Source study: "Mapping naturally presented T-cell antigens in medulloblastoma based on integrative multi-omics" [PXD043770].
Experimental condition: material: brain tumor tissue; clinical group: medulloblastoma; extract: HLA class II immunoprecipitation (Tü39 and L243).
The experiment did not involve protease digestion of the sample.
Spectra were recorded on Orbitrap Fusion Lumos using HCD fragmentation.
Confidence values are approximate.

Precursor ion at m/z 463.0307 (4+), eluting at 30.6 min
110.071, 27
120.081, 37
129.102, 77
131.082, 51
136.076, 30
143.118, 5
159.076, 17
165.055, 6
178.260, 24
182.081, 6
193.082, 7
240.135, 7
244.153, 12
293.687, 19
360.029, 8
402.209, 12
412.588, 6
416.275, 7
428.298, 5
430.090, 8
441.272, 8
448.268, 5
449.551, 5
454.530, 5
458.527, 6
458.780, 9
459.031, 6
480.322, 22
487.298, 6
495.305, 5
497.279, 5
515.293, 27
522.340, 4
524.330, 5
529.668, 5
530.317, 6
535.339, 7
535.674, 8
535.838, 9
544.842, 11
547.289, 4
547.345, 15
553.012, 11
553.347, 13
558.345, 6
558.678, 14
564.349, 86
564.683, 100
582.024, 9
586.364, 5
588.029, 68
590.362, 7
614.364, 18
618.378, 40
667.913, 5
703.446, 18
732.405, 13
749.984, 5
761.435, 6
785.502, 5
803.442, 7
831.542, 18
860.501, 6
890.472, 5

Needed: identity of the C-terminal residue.
It is serine (S).

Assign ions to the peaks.
193.082 y2 +SS
590.362 y5 +RIK
703.446 y6 +L
831.542 y7 +K
416.275 y7^2+
480.322 y8^2+ +K
544.842 y9^2+ +E
618.378 y10^2+ +F
412.588 y10^3+
667.913 y11^2+ +V
535.339 y13^3+ +RI
564.349 y14^3+ +S
588.029 y15^3+ +A
441.272 y15^4+
159.076 b2 +SA
402.209 b4 +SR
515.293 b5 +I
614.364 b6 +V
761.435 b7 +F
890.472 b8 +E
553.012 b14^3+
582.024 b15^3+ +S
535.838 y9-18^2+
497.279 b5-18
131.082 a2
487.298 a5
586.364 a6
458.527 prec-18^4+
458.780 prec-17^4+
120.081 immonium F
459.031 prec-17^4+ isotope
535.674 y13^3+ isotope
553.347 b14^3+ isotope
564.683 y14^3+ isotope

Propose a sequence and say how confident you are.
SASRIVFEKKLRIKSS (confident, 99%)